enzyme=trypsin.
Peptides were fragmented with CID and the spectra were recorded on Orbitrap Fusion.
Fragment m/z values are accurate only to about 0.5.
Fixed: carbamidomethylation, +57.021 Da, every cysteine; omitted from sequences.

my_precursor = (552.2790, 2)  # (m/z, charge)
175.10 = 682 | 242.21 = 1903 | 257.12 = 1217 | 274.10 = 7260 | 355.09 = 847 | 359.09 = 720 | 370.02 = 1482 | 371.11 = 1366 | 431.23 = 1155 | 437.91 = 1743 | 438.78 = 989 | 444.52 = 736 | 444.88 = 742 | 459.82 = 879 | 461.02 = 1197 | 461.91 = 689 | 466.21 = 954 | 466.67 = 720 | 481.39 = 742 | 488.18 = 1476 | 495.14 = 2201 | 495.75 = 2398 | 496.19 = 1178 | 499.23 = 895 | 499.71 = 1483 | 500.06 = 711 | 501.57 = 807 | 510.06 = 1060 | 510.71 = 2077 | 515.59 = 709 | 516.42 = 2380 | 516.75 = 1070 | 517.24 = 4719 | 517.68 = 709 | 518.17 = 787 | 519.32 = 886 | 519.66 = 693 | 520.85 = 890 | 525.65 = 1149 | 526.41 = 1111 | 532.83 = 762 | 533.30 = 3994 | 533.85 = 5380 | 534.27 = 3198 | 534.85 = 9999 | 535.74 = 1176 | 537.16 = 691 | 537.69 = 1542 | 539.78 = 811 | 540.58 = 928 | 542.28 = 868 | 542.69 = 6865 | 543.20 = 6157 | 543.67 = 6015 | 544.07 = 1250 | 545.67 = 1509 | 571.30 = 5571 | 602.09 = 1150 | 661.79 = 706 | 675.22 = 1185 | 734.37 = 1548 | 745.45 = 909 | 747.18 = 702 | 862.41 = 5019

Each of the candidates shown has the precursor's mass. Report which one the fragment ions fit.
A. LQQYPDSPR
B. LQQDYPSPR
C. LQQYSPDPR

Choose A, LQQYPDSPR. Match counts for b and y ions: 11 for A, 9 for B and 9 for C.

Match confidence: high
Assignments: {"y1+": 175.10, "b2+": 242.21, "y8++": 495.75, "b4+": 533.30, "prec-H2O++": 543.20, "y5+": 571.30, "y6+": 734.37, "b6+": 745.45, "y7+": 862.41}